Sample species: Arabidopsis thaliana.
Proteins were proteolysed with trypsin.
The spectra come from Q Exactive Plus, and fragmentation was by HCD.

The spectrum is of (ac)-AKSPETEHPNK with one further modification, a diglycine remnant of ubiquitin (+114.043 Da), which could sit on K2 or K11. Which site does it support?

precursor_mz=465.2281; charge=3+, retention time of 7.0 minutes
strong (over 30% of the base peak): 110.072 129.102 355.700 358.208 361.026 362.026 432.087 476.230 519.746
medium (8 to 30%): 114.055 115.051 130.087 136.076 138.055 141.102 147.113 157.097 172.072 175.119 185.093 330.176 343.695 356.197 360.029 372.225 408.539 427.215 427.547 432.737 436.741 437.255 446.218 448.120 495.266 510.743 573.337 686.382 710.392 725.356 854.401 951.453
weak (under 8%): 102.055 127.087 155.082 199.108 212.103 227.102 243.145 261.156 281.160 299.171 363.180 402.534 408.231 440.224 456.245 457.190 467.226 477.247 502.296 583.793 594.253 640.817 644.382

K2 accounts for y3 at 358.208, y8++ at 476.230 and y9++ at 519.746, which K11 cannot do. Localized to K2: (ac)-AK(gg)SPETEHPNK.

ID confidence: 99%
Annotated peaks:
476.23  y8++
519.75  y9++
129.10  y1-H2O
110.07  H immonium
358.21  y3
147.11  y1
951.45  y8
725.36  y6
427.55  y10+++
356.20  b2
114.06  b1
854.40  y7
130.09  y1-NH3
495.27  y4
510.74  y9-H2O++
102.06  E immonium
457.19  internal PETE
640.82  y10++
467.23  y8-H2O++
594.25  internal PETEH
363.18  y6++
261.16  y2
243.15  y2-H2O